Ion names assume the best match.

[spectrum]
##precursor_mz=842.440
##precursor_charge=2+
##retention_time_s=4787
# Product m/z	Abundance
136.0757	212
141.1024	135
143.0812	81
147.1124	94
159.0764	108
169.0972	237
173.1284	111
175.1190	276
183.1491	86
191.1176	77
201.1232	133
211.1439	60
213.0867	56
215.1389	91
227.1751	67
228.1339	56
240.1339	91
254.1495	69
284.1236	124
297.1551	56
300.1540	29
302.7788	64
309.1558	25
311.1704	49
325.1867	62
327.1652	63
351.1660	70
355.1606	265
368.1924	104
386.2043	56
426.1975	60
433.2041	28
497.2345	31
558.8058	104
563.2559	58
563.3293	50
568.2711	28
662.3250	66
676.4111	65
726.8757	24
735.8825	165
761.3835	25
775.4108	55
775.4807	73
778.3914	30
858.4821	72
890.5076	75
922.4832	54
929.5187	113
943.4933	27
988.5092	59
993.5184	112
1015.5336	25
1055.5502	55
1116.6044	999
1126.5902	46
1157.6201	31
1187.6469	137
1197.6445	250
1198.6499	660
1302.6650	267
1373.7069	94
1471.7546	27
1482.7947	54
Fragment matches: 143.0812 [b(2)] | 175.1190 [y(1)] | 240.1339 [int AAP] | 284.1236 [int PAN[Deamidated]] | 311.1704 [b(4)] | 355.1606 [int APAN[Deamidated]] | 497.2345 [b(6)] | 558.8058 [y(10)^2+] | 563.3293 [y(5)] | 568.2711 [b(7)] | 676.4111 [y(6)] | 726.8757 [y(14)-H2O^2+] | 735.8825 [y(14)^2+] | 775.4807 [y(7)] | 890.5076 [y(8)] | 1116.6044 [y(10)] | 1187.6469 [y(11)] | 1302.6650 [y(12)] | 1373.7069 [y(13)]
Best match: AAAPAN[Deamidated]APEDVIAFVAR, 99%
Calculated mass: 1682.8628 Da
Matched intensity: 43%
Cleavages seen: 11 of 16
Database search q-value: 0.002
Precursor neutral mass: 1682.865 Da

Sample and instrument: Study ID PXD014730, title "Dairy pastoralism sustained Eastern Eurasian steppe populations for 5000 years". Recorded for this sample: organism: Homo sapiens (ancient); material: dental calculus; extract: demineralized, SP3 protein extraction. The sample was digested using trypsin. The instrument used was Q Exactive.